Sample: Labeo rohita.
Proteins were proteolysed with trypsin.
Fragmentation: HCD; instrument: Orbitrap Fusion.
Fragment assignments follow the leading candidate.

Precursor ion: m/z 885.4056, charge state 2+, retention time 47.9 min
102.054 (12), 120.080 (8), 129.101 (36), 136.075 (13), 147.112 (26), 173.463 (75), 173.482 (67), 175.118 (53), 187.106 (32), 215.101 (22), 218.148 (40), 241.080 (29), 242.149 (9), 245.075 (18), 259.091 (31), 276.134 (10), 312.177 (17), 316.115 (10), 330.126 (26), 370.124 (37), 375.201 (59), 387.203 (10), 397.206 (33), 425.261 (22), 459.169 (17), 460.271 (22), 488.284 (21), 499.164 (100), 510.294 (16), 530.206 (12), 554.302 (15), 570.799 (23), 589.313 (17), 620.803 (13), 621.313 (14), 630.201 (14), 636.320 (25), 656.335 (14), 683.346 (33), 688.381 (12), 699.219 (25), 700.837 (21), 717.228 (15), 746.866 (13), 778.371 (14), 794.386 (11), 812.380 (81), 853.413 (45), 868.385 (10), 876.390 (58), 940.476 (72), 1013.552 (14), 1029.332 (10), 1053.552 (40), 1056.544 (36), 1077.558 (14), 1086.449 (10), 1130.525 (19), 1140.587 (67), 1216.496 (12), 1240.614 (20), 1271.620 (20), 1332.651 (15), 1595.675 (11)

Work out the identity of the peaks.
175.118 = y1 | 312.177 = y2 | 425.261 = y3 | 554.302 = y4 | 683.346 = y5 | 812.380 = y6 | 940.476 = y7 | 1053.552 = y8 | 1140.587 = y9 | 570.799 = y9^2+ | 1271.620 = y10 | 636.320 = y10^2+ | 700.837 = y11^2+ | 241.080 = b2 | 370.124 = b3 | 499.164 = b4 | 630.201 = b5 | 717.228 = b6 | 1216.496 = b10 | 1595.675 = b13 | 794.386 = y6-H2O | 699.219 = b6-H2O | 876.390 = prec-H2O^2+ | 259.091 = EE internal | 102.054 = Imm-E

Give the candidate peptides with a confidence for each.
  (pyro)-QEEEMSLKEEELHR [0.99]
Likely interfering peptide: DVDEAYM(ox)NKVELEAK, 2+, precursor 885.42. Ions: 147.112 = y1 | 215.101 = b2 | 218.148 = y2 | 330.126 = b3 | 459.169 = b4 | 460.271 = y4 | 530.206 = b5 | 589.313 = y5 | 688.381 = y6 | 1077.558 = y9 | 1240.614 = y10